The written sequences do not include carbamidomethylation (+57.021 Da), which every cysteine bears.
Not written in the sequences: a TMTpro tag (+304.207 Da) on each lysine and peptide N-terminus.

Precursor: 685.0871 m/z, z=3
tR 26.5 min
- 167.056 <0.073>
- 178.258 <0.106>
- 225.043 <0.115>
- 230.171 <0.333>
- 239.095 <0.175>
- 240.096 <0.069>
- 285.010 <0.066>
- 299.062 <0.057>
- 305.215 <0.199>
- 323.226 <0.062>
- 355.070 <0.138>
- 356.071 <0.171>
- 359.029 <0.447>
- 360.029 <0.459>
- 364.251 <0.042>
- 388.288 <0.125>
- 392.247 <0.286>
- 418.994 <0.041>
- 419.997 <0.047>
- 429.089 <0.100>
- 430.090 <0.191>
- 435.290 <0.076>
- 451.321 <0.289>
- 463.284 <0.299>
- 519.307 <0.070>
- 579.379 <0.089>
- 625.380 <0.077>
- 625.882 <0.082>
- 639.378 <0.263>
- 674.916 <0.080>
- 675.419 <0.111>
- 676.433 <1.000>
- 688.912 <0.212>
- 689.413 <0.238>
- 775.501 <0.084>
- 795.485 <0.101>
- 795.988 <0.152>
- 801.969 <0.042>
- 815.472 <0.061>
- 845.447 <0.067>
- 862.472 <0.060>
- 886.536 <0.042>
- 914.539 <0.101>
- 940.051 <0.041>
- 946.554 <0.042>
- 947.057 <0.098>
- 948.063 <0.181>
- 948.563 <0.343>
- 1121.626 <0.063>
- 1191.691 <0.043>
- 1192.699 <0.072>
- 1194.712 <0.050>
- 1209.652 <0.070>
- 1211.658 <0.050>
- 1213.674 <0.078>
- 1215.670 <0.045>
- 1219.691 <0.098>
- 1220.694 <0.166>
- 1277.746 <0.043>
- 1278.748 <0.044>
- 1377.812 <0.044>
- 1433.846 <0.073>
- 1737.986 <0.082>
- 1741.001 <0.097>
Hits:
#1 SAPGGGNKVPQK via the M+1 peak, 0.90
Modified residues: only the fixed ones; Formula: C72[13C]21H157N19[15N]6O25; Theoretical neutral mass: 2051.2309 Da; Explained intensity: 41%; Backbone bonds with an ion: 7 of 11; Measured neutral mass: 2052.239 Da (M+1 peak); Stretches of unproven order: P3-N7
Peak annotations: y3 = 676.433, b2 = 463.284, y1 = 451.321, b1 = 392.247, b8++ = 639.378, b9++ M+1 = 689.413, b9++ = 688.912, intact tag = 305.215, y10++ M+1 = 795.988, y10++ = 795.485, y2 = 579.379, y4 = 775.501, a2 = 435.290, b7 = 845.447, int. PGGGNK = 815.472, b8 M+1 = 1278.748, b8 = 1277.746, a1 = 364.251

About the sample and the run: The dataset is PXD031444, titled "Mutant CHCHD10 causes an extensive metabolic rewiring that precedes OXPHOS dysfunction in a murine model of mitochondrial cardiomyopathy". The sample is from Mus musculus. Conditions of this sample: material: heart. The digest was prepared with trypsin. For these measurements the instrument was Orbitrap Fusion Lumos and fragmentation was done by HCD.